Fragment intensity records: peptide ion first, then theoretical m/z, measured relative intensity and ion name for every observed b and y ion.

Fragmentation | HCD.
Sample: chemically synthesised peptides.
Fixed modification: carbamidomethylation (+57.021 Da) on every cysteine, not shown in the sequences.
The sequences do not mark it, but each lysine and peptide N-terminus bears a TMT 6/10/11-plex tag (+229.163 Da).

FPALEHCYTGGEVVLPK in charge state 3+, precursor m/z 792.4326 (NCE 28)
473.3285 <100> (y2)
796.3743 <73> (b12(2+))
845.9084 <66> (b13(2+))
895.4427 <49> (b14(2+))
586.4125 <37> (y3)
685.4810 <37> (y4)
542.7760 <32> (b7(2+))
624.3077 <23> (b8(2+))
951.9847 <23> (b15(2+))
674.8315 <19> (b9(2+))
784.5494 <18> (y5)
731.8530 <15> (b11(2+))
462.7607 <14> (b6(2+))
787.4551 <14> (b5)
703.3422 <12> (b10(2+))
1027.6349 <12> (y8)
1128.6826 <9> (y9)
377.2386 <8> (b1)
924.5141 <8> (b6)
376.2757 <7> (y1)
970.6135 <6> (y7)
794.9214 <5> (y12(2+))
913.5920 <5> (y6)
1291.7460 <5> (y10)
658.4125 <3> (b4)
1000.0297 <3> (y16(2+))
545.3285 <2> (b3)
1084.5447 <2> (b7)
237.1679 <1> (y2(2+))
1451.7766 <1> (y11)

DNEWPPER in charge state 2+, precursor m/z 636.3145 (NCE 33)
588.2827 <100> (b3)
175.1190 <97> (y1)
774.3620 <78> (b4)
498.2671 <50> (y4)
684.3464 <50> (y5)
345.1971 <38> (b1)
927.4319 <25> (y7)
459.2401 <14> (b2)
1097.5101 <14> (b7)
401.2143 <10> (y3)
813.3890 <6> (y6)
871.4147 <6> (b5)
464.2196 <3> (y7(2+))
304.1616 <2> (y2)

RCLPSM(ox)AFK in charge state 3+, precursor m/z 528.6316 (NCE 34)
523.3442 <100> (y2)
376.2757 <85> (y1)
594.3813 <82> (y3)
422.2390 <41> (b5(2+))
495.7567 <37> (b6(2+))
273.6546 <29> (b2(2+))
330.1967 <26> (b3(2+))
546.3019 <23> (b2)
463.2544 <20> (y6(2+))
378.7230 <18> (b4(2+))
531.2753 <16> (b7(2+))
262.1757 <12> (y2(2+))
659.3860 <9> (b3)
843.4708 <9> (b5)
828.4487 <8> (y5)
193.6393 <7> (b1(2+))
386.2713 <6> (b1)
741.4167 <6> (y4)
371.2120 <5> (y4(2+))
604.8095 <5> (b8(2+))
297.6943 <4> (y3(2+))
1061.5433 <3> (b7)

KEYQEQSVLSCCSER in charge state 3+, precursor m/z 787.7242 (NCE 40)
632.8505 <100> (b6(2+))
676.3665 <90> (b7(2+))
568.8212 <80> (b5(2+))
798.2869 <77> (y6)
175.1190 <76> (y1)
911.3710 <76> (y7)
358.7390 <74> (b2(2+))
504.2999 <69> (b4(2+))
1097.4714 <62> (y9)
440.2707 <41> (b3(2+))
1010.4394 <35> (y8)
1225.5300 <30> (y10)
711.2549 <25> (y5)
725.9008 <25> (b8(2+))
1354.5726 <23> (y11)
716.4707 <20> (b2)
551.2242 <18> (y4)
1136.6353 <16> (b5)
879.5340 <14> (b3)
1007.5926 <14> (b4)
294.2177 <13> (b1(2+))
587.4281 <13> (b1)
1094.0267 <13> (b14(2+))
391.1936 <11> (y3)
304.1616 <9> (y2)
1482.6311 <9> (y12)
1645.6945 <9> (y13)
1264.6937 <7> (b6)
825.9588 <6> (b10(2+))
1774.7371 <5> (y14)
1351.7258 <4> (b7)
549.2393 <2> (y9(2+))
1450.7942 <2> (b8)

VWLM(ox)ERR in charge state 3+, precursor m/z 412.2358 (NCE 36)
515.3179 <100> (b2)
329.2386 <93> (b1)
175.1190 <75> (y1)
166.1137 <59> (y2(2+))
628.4020 <27> (b3)
230.6350 <17> (y3(2+))
331.2201 <11> (y2)
460.2627 <6> (y3)
453.7343 <3> (y6(2+))
530.7942 <1> (b6(2+))
607.2980 <1> (y4)
775.4374 <1> (b4)

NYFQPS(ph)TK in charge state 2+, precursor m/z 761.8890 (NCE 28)
782.4034 <100> (b4)
654.3448 <47> (b3)
507.2765 <36> (b2)
344.2131 <33> (b1)
477.3234 <32> (y2)
376.2757 <29> (y1)
741.3745 <11> (y4)

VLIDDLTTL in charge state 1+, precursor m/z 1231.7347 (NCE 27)
785.4606 <100> (b5)
898.5447 <69> (b6)
670.4337 <64> (b4)
999.5924 <60> (b7)
555.4067 <45> (b3)
442.3227 <39> (b2)
1100.6400 <34> (b8)
329.2386 <28> (b1)
903.5034 <4> (y8)

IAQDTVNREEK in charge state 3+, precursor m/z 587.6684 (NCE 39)
552.8141 <100> (y7(2+))
657.3769 <49> (b4)
376.2757 <30> (y1)
709.8755 <28> (y10(2+))
343.2543 <21> (b1)
505.3183 <16> (y2)
634.3609 <16> (y3)
758.4246 <14> (b5)
414.2914 <12> (b2)
542.3500 <9> (b3)
564.3221 <7> (b8(2+))
674.3569 <5> (y9(2+))
693.3647 <5> (b10(2+))
857.4930 <5> (b6)
395.7346 <4> (y4(2+))
610.3276 <4> (y8(2+))
971.5359 <4> (b7)
452.7561 <2> (y5(2+))
502.2903 <2> (y6(2+))
628.8434 <2> (b9(2+))

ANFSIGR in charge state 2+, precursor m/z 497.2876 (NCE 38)
649.3507 <100> (b4)
175.1190 <70> (y1)
562.3187 <50> (b3)
415.2502 <39> (b2)
819.4562 <31> (b6)
301.2073 <24> (b1)
693.3679 <24> (y6)
762.4348 <20> (b5)
579.3250 <18> (y5)
232.1404 <13> (y2)
432.2565 <13> (y4)
345.2245 <8> (y3)

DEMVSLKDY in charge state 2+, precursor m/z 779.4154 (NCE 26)
688.8784 <100> (b8(2+))
631.3649 <20> (b7(2+))
854.4821 <18> (y5)
704.3486 <16> (b4)
474.2397 <12> (b2)
345.1971 <11> (b1)
605.2802 <11> (b3)
1084.5909 <11> (y7)
1213.6335 <11> (y8)
953.5505 <10> (y6)
654.3660 <8> (y3)
791.3807 <7> (b5)
904.4647 <7> (b6)
767.4501 <5> (y4)